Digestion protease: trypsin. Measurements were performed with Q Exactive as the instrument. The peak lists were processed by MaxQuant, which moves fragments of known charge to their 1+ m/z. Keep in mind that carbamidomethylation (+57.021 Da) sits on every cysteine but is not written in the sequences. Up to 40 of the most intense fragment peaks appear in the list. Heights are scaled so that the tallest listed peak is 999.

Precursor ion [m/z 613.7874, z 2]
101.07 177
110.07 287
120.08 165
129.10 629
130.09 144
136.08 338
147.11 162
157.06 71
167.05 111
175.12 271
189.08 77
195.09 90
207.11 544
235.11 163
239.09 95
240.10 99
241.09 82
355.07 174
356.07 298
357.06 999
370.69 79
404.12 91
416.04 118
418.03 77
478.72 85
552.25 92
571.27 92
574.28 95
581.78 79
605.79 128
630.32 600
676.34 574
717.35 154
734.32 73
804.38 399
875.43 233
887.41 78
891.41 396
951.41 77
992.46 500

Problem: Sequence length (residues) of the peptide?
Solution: 12 residues.

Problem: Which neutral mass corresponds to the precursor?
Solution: Mass (neutral) 1225.560 Da, computed as (m/z − 1.00728) × 2.

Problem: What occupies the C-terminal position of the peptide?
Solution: Arginine, symbol R.

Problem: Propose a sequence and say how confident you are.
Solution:
- SFTSSSPSSPSR | 99%

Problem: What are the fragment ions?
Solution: y6 630.32 | a2 207.11 | y10 992.46 | y8 804.38 | y9 891.41 | y1 175.12 | immonium F 120.08 | b2 235.11 | y7 717.35

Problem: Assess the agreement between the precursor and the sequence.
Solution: The computed m/z is 613.7860; the error is therefore +2.2 ppm.

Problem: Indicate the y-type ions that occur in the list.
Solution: y1, y6, y7, y8, y9 and y10.

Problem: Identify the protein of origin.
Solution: Sorbin and SH3 domain-containing protein 2 (SORBS2, O94875), residues 294 to 305.

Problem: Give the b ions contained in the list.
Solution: b2.